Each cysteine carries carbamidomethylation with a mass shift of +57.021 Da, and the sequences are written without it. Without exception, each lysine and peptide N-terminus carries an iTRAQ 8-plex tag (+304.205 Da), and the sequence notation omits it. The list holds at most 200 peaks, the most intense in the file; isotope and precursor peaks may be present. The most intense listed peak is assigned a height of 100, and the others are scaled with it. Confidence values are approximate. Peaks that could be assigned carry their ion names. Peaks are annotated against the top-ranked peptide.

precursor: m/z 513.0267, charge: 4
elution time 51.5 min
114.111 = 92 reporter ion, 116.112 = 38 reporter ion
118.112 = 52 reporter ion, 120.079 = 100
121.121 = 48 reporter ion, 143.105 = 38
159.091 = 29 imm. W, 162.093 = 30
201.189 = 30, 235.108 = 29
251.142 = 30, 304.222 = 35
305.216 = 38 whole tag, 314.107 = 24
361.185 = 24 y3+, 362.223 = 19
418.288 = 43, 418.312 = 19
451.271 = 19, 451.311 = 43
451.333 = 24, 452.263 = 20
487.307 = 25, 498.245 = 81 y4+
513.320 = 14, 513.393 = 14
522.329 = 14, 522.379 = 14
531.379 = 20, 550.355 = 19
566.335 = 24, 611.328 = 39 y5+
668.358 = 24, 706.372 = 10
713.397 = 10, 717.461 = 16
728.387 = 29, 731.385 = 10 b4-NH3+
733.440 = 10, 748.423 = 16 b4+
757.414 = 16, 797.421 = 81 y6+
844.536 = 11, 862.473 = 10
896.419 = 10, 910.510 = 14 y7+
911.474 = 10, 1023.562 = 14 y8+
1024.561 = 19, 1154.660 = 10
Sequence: LSQDFMILWLHGER
Match confidence: fairly confident
Also possible: nothing close
Theoretical neutral mass: 2048.0820 Da | Share of listed intensity explained: 41% | Bond coverage: 7 of 13 | Organism: Felis catus | Order not shown by the fragments: L1-D4, F5-M6, G12-R14

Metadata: Sample organism: Felis catus. Sample conditions: time: 7 days post-infection. The proteins were cleaved with trypsin. Source instrument: TripleTOF 5600.